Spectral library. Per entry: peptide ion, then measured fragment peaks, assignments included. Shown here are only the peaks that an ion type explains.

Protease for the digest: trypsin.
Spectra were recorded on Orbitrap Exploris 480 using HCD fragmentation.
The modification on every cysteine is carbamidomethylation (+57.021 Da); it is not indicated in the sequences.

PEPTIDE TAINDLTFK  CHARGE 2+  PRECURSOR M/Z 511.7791
120.081	9 imm F
129.102	7 y1-H2O+
130.086	5 y1-NH3+
145.097	100 a2+
147.113	10 y1+
157.133	10 AI-CO internal
173.092	69 b2+
185.128	5 AI internal
187.143	2 LT-CO internal
200.138	2 IN-CO internal
215.138	2 LT internal
228.135	4 IN internal
230.078	2 ND internal
249.124	4 TF internal
286.176	4 b3+
294.181	11 y2+
312.155	2 DLT-H2O internal
330.164	2 DLT internal
343.161	9 IND internal
395.229	12 y3+
425.734	2 y7++
444.208	4 NDLT internal
456.245	2 INDL internal
508.312	10 y4+
623.340	13 y5+
719.374	2 y6-H2O+
720.356	6 y6-NH3+
737.382	70 y6+
832.459	2 y7-H2O+
833.440	3 y7-NH3+
850.465	73 y7+
921.504	15 y8+
Probability: 0.99

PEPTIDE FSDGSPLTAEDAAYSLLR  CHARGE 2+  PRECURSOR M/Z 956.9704
120.081	21 imm F
136.076	4 imm Y
175.118	11 y1+
183.149	8 PL-CO internal
207.112	5 a2+
211.144	8 PL internal
235.107	7 b2+
260.085	7 SDG internal
288.206	5 y2+
312.191	7 PLT internal
347.120	5 SDGS internal
350.137	4 b3+
389.149	3 b4-H2O+
407.161	3 b4+
476.176	15 b5-H2O+
488.318	12 y4+
494.188	14 b5+
651.385	9 y5+
686.310	5 b7-H2O+
701.378	6 y13-H2O++
704.323	8 b7+
710.377	29 y13++
722.419	10 y6+
787.360	6 b8-H2O+
793.461	15 y7+
876.418	3 b9+
908.481	19 y8+
947.956	5 precursor-H2O++
1037.527	31 y9+
1108.563	49 y10+
1209.610	56 y11+
1322.693	10 y12+
1419.748	100 y13+
1506.780	6 y14+
1563.799	5 y15+
Probability: 0.99

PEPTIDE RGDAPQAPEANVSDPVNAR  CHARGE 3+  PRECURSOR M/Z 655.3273
175.118	18 y1+
186.087	6 AN internal
186.122	5 NV-CO internal
199.107	6 PE-CO internal
214.117	3 NV internal
227.101	22 PE internal
278.663	6 y5++
298.139	18 APE internal
313.155	11 b6++
329.156	5 b3+
348.673	9 b7++
360.198	4 y3+
400.193	16 b4+
412.181	21 DAPQ internal
461.719	5 b9++
497.243	6 b5+
511.248	7 PEANV internal
554.262	4 b11++
556.319	80 y5+
603.795	14 b12++
625.304	36 b6+
634.812	11 y12++
668.346	22 a7+
671.345	17 y6+
696.341	100 b7+
758.377	85 y7+
857.445	15 y8+
922.436	17 b9+
971.490	18 y9+
993.471	14 b10+
1042.524	11 y10+
1107.518	26 b11+
1171.570	3 y11+
1251.589	4 y12-NH3+
1268.617	10 y12+
Probability: 0.99